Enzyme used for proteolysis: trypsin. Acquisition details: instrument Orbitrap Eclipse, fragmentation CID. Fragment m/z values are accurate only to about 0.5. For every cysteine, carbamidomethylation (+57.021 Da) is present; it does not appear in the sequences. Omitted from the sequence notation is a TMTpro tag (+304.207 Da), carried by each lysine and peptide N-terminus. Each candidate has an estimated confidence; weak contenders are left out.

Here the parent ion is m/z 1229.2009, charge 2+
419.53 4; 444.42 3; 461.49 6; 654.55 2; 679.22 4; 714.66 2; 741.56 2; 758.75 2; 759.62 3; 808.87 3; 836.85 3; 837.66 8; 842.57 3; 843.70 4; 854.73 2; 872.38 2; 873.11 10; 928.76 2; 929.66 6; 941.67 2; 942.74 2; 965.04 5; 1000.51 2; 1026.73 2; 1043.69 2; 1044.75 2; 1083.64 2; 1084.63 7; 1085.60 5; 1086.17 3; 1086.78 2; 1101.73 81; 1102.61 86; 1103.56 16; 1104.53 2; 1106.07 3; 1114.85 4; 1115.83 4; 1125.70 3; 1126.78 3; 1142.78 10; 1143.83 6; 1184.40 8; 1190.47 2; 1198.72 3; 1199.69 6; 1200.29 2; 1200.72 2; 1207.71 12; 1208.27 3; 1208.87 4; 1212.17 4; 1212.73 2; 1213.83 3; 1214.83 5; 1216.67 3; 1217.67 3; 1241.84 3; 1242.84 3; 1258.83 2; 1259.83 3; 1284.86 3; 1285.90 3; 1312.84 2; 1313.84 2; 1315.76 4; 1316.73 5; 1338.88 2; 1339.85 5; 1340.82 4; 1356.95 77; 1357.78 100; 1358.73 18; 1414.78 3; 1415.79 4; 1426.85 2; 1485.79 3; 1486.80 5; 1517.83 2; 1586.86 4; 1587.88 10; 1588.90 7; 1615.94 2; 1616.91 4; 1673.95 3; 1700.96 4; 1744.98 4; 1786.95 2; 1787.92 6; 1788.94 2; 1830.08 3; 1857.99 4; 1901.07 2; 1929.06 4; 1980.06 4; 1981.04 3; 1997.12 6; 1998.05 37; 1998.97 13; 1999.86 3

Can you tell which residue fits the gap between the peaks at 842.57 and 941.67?
The step is 99.10; valine (V) has residue mass 99.07 and matches it.

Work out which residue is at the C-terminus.
Arginine (R)

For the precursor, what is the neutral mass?
Computed: 2456.387 Da. Method: (m/z − 1.00728) × 2.

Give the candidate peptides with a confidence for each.
RPISITAVVDCVGALAAGNLR (confidence 0.99)

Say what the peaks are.
461.49: b1; 654.55: b3-NH3; 714.66: y7; 741.56: b4-NH3; 758.75: b4; 842.57: y9; 843.70: a5; 854.73: b5-NH3; 941.67: y10; 1026.73: b7-NH3; 1043.69: b7; 1044.75: b7 iso1; 1084.63: y11-NH3; 1085.60: y11-NH3 iso1; 1101.73: y11; 1114.85: a8; 1125.70: b8-NH3; 1142.78: b8; 1143.83: b8 iso1; 1198.72: y12-H2O; 1199.69: y12-NH3; 1213.83: a9; 1216.67: y12; 1217.67: y12 iso1; 1241.84: b9; 1315.76: y13; 1338.88: b10-H2O; 1339.85: b10-NH3; 1340.82: b10-NH3 iso1; 1356.95: b10; 1414.78: y14; 1485.79: y15; 1586.86: y16; 1587.88: a12; 1615.94: b12; 1786.95: y18; 1980.06: y20-NH3; 1981.04: y20-NH3 iso1; 1997.12: y20

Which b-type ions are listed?
b1, b4, b7, b8, b9, b10 and b12.

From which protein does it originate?
Uncharacterized protein (KY5_6404c, A0A291QIL1), residues 13 to 33.

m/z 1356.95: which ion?
The peak at m/z 1356.95 is assigned to b10, which represents the first 10 residues (RPISITAVVD), charge 1+.

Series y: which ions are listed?
y7, y9, y10, y11, y12, y13, y14, y15, y16, y18 and y20.